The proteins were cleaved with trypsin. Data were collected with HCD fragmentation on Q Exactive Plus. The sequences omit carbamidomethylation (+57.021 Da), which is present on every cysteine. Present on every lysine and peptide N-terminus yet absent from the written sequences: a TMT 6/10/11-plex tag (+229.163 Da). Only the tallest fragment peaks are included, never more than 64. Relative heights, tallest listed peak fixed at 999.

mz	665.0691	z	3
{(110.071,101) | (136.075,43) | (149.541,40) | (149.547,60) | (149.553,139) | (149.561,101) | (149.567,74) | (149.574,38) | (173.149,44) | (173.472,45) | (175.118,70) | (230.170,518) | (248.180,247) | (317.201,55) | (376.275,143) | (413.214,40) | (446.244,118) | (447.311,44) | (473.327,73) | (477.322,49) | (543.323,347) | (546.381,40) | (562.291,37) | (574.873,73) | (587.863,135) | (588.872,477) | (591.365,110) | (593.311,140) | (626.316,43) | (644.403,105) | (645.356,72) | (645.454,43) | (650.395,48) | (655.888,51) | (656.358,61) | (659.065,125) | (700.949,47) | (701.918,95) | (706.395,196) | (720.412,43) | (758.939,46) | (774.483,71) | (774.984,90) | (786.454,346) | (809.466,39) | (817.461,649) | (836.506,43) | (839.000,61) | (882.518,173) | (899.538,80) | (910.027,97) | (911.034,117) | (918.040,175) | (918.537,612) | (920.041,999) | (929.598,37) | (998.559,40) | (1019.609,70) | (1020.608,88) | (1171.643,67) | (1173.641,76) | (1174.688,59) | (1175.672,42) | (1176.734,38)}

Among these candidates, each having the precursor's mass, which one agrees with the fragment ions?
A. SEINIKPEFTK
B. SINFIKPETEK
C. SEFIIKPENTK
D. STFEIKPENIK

C, that is, SEFIIKPENTK.

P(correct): 0.99
Marked peaks: 817.461 y5, 230.170 cleaved tag, 588.872 b6++, 706.395 b4, 376.275 y1, 593.311 b3, 587.863 y6++, 659.065 p-H2O+++, 446.244 b2, 591.365 y3, 644.403 y7++, 701.918 b8++, 774.984 y9++ isotope, 774.483 y9++, 839.000 y10++, 317.201 b1, 477.322 y2, 700.949 y8++, 758.939 b9++, 720.412 y4, 809.466 b10++, 1176.734 b6
Likely interfering peptide: TAGVLDIPASR, 2+, precursor 664.89. Ions: 175.118 y1, 543.323 y5, 786.454 b6, 899.538 b7, 998.559 y10